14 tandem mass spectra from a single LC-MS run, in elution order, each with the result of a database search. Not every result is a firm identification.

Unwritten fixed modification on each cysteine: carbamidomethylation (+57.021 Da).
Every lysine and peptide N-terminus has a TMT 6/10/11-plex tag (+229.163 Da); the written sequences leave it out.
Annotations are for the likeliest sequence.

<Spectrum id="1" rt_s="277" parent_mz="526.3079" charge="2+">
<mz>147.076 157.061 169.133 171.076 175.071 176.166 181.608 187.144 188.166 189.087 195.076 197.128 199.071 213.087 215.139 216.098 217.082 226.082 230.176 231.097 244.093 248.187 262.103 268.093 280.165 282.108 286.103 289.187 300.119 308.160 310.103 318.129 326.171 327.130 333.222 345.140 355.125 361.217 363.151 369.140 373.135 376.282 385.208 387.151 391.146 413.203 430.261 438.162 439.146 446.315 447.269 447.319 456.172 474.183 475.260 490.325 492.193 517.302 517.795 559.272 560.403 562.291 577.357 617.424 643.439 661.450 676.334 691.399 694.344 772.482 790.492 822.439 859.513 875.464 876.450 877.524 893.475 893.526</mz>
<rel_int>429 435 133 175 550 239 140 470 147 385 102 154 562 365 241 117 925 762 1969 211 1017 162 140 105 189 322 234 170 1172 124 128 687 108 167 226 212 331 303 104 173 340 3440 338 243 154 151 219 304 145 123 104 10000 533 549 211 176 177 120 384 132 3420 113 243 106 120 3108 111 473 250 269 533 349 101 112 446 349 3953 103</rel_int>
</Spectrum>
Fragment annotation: none made
Hits: unidentified

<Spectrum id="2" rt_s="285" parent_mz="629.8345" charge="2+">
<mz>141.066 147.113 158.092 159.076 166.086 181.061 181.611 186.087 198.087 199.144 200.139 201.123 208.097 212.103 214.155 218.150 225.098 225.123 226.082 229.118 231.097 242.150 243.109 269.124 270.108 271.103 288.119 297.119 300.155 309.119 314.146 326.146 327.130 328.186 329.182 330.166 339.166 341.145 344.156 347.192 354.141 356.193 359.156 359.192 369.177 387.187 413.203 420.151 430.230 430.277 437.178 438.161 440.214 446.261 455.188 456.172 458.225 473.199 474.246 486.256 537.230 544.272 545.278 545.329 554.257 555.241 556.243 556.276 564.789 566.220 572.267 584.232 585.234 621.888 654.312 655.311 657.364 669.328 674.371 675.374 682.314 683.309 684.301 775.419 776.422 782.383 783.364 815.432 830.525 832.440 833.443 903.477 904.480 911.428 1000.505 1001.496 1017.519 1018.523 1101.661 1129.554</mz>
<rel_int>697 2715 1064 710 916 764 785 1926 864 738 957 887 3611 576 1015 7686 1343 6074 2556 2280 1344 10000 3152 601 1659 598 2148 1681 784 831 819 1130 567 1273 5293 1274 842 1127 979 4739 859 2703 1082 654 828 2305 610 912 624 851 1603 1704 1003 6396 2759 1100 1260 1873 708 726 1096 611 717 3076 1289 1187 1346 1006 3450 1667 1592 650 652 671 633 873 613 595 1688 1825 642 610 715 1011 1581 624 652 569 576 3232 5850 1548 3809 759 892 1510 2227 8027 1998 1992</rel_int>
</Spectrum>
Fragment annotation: none made
Hits: no confident match

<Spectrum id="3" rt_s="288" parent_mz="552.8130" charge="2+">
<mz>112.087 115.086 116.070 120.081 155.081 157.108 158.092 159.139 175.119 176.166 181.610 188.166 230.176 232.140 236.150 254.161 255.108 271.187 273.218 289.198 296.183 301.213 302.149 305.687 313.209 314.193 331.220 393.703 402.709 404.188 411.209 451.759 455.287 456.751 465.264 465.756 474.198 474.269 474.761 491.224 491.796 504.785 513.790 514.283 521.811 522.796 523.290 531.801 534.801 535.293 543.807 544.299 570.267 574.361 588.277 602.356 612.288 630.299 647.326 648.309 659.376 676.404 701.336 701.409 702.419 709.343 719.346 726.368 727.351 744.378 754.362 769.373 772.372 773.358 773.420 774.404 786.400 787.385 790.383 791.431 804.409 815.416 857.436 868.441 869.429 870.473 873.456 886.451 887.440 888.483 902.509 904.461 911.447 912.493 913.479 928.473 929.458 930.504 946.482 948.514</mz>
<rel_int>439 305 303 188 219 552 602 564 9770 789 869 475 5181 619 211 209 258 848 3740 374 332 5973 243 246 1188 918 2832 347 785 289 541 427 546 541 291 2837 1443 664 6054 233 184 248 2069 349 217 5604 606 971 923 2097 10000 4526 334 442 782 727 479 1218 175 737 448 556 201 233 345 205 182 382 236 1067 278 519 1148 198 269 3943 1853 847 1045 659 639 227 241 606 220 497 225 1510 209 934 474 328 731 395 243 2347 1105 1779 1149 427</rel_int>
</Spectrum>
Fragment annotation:
y1+: 175.119
y2+: 331.220
y7+: 804.409
y7++: 402.709
b1+: 301.213
b3+: 455.287
b4+: 602.356
b5+: 659.376
b6+: 774.404
b7+: 930.504
b7++: 465.756
y1-H2O+: 157.108
y1-NH3+: 158.092
y2-H2O+: 313.209
y2-NH3+: 314.193
y7-H2O+: 786.400
y7-NH3+: 787.385
y7-H2O++: 393.703
b7-H2O+: 912.493
b7-NH3+: 913.479
b7-H2O++: 456.751
a1+: 273.218
a4+: 574.361
a7+: 902.509
parent-H2O++: 543.807
parent-NH3++: 544.299
PG internal: 155.081
PGF internal: 302.149
PGFGD internal: 474.198
PGFGDR internal: 630.299
Imm-R-NH3: 112.087
Imm-F: 120.081
Hits:
* APGFGDRR (0.45)

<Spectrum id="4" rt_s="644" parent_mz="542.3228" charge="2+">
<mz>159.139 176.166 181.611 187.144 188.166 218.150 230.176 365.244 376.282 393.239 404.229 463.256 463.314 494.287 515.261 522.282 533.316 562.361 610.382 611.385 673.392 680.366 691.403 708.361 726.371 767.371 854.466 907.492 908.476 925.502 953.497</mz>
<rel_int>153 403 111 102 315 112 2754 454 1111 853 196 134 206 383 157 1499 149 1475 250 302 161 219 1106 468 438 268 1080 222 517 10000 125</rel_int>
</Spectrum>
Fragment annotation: none made
Hits: no confident match

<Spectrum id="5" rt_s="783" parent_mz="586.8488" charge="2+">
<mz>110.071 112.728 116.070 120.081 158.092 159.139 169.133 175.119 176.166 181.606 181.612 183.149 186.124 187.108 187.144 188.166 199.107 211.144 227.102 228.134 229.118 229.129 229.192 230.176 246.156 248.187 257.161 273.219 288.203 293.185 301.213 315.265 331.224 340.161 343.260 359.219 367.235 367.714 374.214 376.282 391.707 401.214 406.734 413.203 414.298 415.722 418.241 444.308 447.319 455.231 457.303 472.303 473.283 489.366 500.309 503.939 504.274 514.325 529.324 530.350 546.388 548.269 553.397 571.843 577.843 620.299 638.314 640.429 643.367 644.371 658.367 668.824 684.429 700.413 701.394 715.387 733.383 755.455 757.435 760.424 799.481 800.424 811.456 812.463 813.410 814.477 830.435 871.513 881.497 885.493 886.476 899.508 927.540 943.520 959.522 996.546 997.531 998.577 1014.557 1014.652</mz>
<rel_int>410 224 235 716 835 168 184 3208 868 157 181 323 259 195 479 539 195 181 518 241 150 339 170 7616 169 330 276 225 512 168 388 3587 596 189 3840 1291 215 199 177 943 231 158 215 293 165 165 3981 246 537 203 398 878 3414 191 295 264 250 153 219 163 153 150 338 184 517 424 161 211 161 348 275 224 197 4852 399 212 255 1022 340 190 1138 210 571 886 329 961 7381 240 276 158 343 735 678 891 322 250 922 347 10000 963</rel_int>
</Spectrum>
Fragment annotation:
y1+: 175.119
y4+: 418.241
y6+: 620.299
y7+: 733.383
y8+: 830.435
y8++: 415.722
b1+: 343.260
b3+: 553.397
b4+: 640.429
b5+: 755.455
b6+: 812.463
b7+: 899.508
b8+: 998.577
y1-NH3+: 158.092
y2-NH3+: 257.161
y4-NH3+: 401.214
y7-H2O+: 715.387
y8-NH3+: 813.410
b7-H2O+: 881.497
a1+: 315.265
a7+: 871.513
parent-H2O++: 577.843
PLSD internal: 413.203
Hits:
* IPLSDGSVR (0.95)
Molecular formula: C48[13C]4H90N13[15N]O16; Calculated mass: 1171.6764 Da; Intensity explained: 36%; Cleavages seen: 8 of 8; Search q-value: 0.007; Species: Escherichia coli

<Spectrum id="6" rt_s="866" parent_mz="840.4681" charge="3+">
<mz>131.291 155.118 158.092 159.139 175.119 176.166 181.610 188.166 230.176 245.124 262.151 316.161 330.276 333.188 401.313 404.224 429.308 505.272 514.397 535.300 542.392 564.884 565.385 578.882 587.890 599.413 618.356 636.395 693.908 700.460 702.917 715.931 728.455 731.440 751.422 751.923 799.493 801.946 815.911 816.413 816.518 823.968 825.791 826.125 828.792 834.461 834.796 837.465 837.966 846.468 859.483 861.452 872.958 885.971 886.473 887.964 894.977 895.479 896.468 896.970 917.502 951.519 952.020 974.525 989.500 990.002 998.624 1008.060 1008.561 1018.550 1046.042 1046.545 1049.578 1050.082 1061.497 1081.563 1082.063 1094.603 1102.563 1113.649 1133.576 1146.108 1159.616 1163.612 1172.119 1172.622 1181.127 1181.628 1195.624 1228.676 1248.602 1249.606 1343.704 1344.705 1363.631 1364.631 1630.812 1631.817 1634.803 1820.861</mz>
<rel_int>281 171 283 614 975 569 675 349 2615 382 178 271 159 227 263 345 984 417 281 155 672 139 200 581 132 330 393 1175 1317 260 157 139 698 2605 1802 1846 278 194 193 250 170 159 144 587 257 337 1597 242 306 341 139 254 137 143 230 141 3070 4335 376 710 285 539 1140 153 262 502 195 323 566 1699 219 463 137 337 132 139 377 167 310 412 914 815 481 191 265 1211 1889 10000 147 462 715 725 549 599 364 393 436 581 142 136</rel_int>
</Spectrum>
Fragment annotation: none made
Hits: unknown

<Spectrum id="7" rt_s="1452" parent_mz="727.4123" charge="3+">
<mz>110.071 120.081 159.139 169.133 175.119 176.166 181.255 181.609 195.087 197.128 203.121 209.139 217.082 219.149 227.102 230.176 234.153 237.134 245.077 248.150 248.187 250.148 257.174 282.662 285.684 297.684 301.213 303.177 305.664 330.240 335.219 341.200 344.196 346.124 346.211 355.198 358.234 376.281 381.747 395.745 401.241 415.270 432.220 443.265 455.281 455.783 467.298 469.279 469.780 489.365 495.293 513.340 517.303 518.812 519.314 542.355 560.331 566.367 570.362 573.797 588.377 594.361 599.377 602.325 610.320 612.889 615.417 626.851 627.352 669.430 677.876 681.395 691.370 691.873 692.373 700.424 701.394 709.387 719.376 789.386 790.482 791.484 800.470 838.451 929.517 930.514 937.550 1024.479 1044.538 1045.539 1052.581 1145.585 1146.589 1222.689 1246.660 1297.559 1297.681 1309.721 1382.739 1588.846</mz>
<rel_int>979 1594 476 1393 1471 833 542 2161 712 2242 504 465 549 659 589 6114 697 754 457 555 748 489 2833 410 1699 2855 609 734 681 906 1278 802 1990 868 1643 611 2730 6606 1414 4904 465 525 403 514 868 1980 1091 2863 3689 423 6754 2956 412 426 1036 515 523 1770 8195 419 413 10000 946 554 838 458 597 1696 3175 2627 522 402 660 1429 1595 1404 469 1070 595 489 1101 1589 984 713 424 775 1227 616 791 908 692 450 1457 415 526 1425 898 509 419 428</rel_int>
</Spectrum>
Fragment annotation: none made
Hits: none found

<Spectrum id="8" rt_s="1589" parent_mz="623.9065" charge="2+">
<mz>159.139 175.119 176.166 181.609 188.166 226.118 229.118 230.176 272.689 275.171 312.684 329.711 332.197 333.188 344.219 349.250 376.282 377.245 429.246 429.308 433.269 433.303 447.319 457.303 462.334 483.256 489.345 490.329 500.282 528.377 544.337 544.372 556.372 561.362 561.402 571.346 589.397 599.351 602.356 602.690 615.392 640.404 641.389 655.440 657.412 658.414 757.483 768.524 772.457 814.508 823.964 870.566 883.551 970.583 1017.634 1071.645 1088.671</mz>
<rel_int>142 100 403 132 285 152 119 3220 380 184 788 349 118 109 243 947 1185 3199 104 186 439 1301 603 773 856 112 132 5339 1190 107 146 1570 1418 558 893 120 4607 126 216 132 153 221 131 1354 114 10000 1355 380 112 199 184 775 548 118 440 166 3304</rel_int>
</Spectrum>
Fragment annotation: none made
Hits: no reliable match

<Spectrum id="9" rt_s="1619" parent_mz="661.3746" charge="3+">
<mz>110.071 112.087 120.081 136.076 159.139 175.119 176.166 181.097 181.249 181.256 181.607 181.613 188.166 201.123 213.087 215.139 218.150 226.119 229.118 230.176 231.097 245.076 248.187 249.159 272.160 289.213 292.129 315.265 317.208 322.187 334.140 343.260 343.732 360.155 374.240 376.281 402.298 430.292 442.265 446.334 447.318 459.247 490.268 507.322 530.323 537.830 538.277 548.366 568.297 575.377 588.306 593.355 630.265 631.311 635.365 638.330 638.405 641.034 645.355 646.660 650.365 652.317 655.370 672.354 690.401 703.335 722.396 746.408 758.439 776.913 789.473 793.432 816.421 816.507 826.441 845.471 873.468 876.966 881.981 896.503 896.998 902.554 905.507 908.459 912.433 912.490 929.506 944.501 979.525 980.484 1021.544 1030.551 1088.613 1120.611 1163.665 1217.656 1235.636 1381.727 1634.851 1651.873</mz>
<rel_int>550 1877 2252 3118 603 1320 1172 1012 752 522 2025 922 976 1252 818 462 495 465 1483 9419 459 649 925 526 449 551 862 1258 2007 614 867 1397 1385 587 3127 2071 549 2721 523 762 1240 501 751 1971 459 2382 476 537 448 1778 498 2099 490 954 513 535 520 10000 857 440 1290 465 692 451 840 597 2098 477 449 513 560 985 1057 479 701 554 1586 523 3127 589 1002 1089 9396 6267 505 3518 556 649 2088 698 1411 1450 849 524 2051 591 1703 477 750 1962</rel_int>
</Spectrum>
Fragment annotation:
y1+: 376.281
y3+: 722.396
y4+: 793.432
y5+: 908.459
y6+: 1021.544
b7++: 537.830
y10-NH3++: 746.408
parent-H2O+++: 655.370
Imm-R-NH3: 112.087
Imm-F: 120.081
Hits:
* M(ox)PFRALIDACWK (0.35)

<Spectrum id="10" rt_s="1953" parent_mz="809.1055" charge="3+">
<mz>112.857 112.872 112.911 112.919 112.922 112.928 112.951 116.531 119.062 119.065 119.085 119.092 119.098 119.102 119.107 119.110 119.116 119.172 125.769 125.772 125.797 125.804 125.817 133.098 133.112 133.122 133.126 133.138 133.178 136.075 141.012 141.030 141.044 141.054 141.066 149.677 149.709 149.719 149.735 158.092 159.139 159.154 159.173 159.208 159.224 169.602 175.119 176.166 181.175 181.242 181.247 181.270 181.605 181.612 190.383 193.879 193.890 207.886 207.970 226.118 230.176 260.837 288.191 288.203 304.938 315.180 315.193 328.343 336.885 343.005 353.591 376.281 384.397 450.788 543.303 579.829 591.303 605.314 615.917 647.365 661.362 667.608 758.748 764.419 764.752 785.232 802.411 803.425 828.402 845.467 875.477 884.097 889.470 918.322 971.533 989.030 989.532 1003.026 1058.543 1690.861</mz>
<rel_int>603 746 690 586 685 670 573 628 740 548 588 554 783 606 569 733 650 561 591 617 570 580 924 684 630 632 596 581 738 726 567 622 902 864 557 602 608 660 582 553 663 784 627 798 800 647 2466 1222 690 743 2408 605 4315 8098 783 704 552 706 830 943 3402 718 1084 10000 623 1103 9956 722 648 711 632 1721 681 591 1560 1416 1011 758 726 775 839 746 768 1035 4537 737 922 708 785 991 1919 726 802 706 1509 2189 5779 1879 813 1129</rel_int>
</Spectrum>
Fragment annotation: none made
Hits: no reliable match

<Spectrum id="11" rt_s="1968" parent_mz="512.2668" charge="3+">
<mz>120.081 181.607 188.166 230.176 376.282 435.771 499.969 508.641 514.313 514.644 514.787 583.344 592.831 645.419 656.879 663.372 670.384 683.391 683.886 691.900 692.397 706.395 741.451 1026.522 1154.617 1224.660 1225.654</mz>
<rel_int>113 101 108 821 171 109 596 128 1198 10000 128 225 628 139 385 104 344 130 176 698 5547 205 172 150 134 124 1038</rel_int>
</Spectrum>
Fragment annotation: none made
Hits: unidentified

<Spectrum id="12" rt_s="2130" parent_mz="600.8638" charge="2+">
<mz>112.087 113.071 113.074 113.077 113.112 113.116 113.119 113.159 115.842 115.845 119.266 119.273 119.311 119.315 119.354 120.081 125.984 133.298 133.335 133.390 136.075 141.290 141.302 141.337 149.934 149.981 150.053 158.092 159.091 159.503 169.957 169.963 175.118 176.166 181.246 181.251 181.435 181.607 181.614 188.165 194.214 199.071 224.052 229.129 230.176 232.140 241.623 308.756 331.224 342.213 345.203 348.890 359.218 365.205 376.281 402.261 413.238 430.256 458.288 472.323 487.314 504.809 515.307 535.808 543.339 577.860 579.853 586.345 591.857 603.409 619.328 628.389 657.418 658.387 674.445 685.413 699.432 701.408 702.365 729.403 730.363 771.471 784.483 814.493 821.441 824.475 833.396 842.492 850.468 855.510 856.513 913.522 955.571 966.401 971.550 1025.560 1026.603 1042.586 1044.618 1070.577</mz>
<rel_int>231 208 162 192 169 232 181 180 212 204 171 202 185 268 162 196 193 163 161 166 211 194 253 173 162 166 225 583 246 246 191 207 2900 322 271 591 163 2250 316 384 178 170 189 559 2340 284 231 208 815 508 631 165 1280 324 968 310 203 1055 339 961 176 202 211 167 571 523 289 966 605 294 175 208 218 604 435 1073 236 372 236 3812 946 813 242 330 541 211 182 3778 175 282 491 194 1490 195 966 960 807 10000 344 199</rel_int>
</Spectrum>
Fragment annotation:
y1+: 175.118
y4+: 472.323
y6+: 658.387
y7+: 771.471
b1+: 359.218
b2+: 430.256
b3+: 543.339
b5+: 729.403
b6+: 842.492
b7+: 955.571
b8+: 1026.603
y1-NH3+: 158.092
y2-NH3+: 229.129
y3-NH3+: 342.213
y8-NH3++: 413.238
b6-H2O+: 824.475
a1+: 331.224
a2+: 402.261
a5+: 701.408
a6+: 814.493
parent-H2O++: 591.857
Imm-R-NH3: 112.087
Hits:
* EALGELLAR (0.80)

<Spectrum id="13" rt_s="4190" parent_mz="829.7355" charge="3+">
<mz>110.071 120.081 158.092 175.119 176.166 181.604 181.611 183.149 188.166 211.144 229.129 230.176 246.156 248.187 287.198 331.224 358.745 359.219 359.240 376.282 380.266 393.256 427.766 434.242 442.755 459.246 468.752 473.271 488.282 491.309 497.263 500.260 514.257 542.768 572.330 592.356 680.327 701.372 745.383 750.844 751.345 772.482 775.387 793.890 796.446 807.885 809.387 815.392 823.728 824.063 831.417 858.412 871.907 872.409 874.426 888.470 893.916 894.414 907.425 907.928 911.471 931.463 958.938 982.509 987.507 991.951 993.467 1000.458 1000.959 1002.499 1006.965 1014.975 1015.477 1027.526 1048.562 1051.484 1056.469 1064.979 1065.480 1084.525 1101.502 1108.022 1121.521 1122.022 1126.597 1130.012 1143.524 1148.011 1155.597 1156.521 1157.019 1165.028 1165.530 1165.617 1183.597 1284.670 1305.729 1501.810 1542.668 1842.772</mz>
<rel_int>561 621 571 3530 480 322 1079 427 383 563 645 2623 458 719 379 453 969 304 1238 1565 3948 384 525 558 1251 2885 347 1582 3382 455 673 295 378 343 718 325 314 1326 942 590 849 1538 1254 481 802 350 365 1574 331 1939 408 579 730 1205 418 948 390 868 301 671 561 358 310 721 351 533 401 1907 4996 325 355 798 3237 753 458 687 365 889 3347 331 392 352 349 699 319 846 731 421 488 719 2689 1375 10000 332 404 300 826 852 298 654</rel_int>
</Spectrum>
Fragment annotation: none made
Hits: unidentified

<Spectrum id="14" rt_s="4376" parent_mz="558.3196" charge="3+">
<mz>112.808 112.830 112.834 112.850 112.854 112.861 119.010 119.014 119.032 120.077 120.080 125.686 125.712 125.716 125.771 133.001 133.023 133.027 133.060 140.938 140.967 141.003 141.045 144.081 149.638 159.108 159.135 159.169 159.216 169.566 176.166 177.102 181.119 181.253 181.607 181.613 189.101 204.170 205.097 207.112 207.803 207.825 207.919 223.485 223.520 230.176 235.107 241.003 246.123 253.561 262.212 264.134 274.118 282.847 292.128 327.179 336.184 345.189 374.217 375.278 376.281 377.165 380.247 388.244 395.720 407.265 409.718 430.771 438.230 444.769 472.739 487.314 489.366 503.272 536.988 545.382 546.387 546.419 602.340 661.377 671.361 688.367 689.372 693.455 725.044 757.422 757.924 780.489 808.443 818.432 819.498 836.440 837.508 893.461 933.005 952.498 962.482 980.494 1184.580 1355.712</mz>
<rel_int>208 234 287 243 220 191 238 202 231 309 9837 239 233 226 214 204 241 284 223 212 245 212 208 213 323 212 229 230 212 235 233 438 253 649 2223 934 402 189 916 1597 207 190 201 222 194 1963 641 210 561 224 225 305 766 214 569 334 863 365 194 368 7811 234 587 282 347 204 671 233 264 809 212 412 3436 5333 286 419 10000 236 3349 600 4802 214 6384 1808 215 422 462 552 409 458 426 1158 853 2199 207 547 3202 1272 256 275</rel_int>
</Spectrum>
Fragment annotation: none made
Hits: no confident match

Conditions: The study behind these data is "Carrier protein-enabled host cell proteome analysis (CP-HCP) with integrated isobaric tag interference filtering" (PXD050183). Sample species: Escherichia coli. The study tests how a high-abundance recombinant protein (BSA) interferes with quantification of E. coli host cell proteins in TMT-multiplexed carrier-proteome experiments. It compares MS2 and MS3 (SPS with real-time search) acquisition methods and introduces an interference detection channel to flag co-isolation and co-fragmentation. Experimental condition: strain: DH5-alpha; material: cell lysate digest; medium: LB broth. The peptides come from proteins digested with trypsin. Note that the data were acquired on Orbitrap Fusion with HCD fragmentation.